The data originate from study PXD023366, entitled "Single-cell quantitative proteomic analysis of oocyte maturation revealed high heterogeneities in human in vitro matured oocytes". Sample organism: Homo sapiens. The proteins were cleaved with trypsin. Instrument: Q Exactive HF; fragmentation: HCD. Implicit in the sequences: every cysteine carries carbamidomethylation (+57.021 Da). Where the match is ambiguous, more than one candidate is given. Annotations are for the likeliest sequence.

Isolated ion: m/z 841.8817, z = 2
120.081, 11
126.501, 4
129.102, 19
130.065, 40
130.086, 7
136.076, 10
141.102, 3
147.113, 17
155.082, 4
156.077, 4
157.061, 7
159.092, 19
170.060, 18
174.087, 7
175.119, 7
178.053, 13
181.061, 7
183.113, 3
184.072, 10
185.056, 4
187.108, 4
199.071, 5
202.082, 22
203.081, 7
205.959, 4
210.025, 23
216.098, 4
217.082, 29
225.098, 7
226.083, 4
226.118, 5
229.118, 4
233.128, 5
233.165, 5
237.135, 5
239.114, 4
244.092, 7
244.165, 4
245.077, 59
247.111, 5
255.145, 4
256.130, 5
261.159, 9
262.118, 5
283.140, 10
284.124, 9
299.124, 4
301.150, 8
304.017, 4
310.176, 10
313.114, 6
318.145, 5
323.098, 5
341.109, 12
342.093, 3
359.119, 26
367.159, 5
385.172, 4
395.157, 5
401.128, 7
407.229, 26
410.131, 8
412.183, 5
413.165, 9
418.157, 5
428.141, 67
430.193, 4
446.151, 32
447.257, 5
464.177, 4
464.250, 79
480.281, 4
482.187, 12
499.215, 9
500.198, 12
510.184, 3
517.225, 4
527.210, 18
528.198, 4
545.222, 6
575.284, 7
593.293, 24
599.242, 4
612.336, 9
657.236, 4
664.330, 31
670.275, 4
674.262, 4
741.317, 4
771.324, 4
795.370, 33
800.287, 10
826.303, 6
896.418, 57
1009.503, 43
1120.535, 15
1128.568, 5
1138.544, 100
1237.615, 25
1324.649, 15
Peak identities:
- y1 +K, 147.11
- y2 +Y, 310.18
- y3 +P, 407.23
- y4 +G, 464.25
- y5 +E, 593.29
- y6 +A, 664.33
- y7 +M, 795.37
- y8 +T, 896.42
- y9 +L, 1009.50
- y10 +E, 1138.54
- y11 +V, 1237.62
- y12 +S, 1324.65
- b2 +DE, 245.08
- b3 +N, 359.12
- b4 +S, 446.15
- b5 +V, 545.22
- b6 +E, 674.26
- y1-H2O, 129.10
- y1-NH3, 130.09
- y5-H2O, 575.28
- y10-H2O, 1120.54
- b3-H2O, 341.11
- b3-NH3, 342.09
- b4-H2O, 428.14
- b5-H2O, 527.21
- b5-NH3, 528.20
- b6-NH3, 657.24
- a2, 217.08
- a4, 418.16
- a5, 517.23
- internal GP, 155.08
- internal NS-CO, 174.09
- internal NS-H2O, 184.07
- internal SV, 187.11
- internal NS, 202.08
- internal EN-CO, 216.10
- internal EN-H2O, 226.08
- internal VE, 229.12
- internal EN, 244.09
- internal NSV-H2O, 283.14
- internal EGP, 284.12
- internal NSV, 301.15
- internal GPY, 318.15
- internal ENSV, 430.19
- immonium Y, 136.08
Best hit: DENSVELTMAEGPYK [0.99]
Formula: C71H111N17O28S
Precursor mass error: -1.0 ppm
Matched intensity: 69%
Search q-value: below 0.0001
Protein's organism: Homo sapiens
Observed mass: 1681.749 Da